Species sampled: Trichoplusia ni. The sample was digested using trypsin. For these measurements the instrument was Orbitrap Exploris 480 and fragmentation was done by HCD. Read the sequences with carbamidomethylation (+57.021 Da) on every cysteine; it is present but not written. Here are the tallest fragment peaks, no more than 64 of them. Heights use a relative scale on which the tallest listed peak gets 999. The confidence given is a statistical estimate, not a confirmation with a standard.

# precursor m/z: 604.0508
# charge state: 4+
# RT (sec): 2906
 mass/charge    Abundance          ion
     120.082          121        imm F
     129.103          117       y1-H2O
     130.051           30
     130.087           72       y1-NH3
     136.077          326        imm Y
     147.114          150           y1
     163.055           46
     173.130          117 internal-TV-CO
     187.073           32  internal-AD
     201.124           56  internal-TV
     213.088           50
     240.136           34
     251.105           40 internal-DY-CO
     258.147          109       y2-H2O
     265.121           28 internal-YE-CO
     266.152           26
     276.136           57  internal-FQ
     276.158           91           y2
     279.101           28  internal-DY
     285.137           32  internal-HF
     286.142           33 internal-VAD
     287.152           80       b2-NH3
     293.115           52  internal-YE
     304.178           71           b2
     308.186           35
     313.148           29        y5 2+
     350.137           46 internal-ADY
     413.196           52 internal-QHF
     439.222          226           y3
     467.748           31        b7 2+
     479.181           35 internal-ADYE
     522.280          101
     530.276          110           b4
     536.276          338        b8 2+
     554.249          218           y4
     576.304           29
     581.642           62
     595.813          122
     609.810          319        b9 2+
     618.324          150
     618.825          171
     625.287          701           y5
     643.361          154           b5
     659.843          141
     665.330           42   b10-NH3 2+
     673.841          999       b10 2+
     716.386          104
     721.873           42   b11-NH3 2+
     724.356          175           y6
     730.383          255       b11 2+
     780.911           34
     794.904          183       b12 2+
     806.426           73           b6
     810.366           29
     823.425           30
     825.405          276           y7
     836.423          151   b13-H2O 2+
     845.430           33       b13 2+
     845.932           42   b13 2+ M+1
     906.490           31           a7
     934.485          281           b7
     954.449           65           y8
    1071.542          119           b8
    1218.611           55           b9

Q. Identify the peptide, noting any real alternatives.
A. FRPELYQHFQIETVADYEK
Certainty: secure

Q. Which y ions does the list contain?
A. y1, y2, y3, y4, y5, y6, y7 and y8.

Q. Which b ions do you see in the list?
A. b2, b4, b5, b6, b7, b8, b9, b10, b11, b12 and b13.

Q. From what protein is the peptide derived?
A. La-related protein 1-like (LOC113508673, A0A7E5X2W4), residues 1122 to 1140.

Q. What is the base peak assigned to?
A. m/z 673.841 is labelled b10 2+, which refers to the first 10 residues (FRPELYQHFQ), charge 2+.